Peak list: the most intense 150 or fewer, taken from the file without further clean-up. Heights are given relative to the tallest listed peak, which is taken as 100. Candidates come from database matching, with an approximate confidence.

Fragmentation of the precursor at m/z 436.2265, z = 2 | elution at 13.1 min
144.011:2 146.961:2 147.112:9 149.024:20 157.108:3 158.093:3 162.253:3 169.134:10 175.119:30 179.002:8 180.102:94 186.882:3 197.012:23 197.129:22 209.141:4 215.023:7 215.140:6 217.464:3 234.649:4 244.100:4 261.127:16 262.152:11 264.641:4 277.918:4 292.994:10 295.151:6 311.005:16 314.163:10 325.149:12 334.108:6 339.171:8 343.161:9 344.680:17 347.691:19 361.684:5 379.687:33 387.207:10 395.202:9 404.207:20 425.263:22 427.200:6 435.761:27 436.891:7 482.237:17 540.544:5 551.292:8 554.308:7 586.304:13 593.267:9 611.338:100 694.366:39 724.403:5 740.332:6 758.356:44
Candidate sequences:
- IM[+15.9949]GEIHR (50%)
- LM[+15.9949]GEIHR (50%)
Leucine and isoleucine cannot be told apart here.
Neutral mass: 870.438 Da
Identified fragments, assuming the first:
- y1-H2O+, 157.108
- y1-NH3+, 158.093
- y1+, 175.119
- b2-CH4SO+, 197.129
- b2+, 261.127
- y2-NH3+, 295.151
- internal M[+15.9949]GE, 334.108
- y6++, 379.687
- y3+, 425.263
- y4+, 554.308
- y5+, 611.338
- y6-CH4SO+, 694.366
- y6+, 758.356

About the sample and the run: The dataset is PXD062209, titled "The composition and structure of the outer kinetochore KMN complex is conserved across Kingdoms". The sample was prepared from Arabidopsis thaliana. Conditions of this sample: material: cell suspension culture; extract: GSrhino affinity purification, on-bead digest. Proteolysis was carried out with trypsin. For these measurements the instrument was Q Exactive.